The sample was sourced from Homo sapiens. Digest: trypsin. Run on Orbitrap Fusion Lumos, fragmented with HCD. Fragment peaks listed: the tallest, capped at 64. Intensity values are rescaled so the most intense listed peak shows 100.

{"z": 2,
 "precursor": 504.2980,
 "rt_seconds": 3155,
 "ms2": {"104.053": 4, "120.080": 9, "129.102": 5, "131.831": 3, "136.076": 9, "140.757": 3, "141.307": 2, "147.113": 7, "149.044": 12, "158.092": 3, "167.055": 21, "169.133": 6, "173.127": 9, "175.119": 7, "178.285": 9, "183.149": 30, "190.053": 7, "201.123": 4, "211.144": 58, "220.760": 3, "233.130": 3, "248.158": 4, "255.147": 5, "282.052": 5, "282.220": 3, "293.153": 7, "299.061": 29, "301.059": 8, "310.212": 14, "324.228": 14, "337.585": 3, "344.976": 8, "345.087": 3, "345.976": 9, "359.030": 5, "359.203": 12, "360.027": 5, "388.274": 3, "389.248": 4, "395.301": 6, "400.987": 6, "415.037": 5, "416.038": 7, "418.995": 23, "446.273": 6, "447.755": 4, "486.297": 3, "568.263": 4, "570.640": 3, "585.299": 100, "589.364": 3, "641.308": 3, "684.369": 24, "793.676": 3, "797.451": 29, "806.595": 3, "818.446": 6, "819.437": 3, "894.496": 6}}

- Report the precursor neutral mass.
  Using (m/z − 1.00728) × 2, the mass is 1006.581 Da.

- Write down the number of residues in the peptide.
  Its length is 9 residues.

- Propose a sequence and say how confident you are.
  LPLVPESPR
P(correct): 99%

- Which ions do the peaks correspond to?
  y1 = 175.119, y3 = 359.203, y5 = 585.299, y5²⁺ = 293.153, y6 = 684.369, y7 = 797.451, y8 = 894.496, y8²⁺ = 447.755, b2 = 211.144, b3 = 324.228, y1-NH3 = 158.092, y2-NH3 = 255.147, a2 = 183.149, PLV internal = 310.212

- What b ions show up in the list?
  b2 and b3.

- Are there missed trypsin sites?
  Count: 0.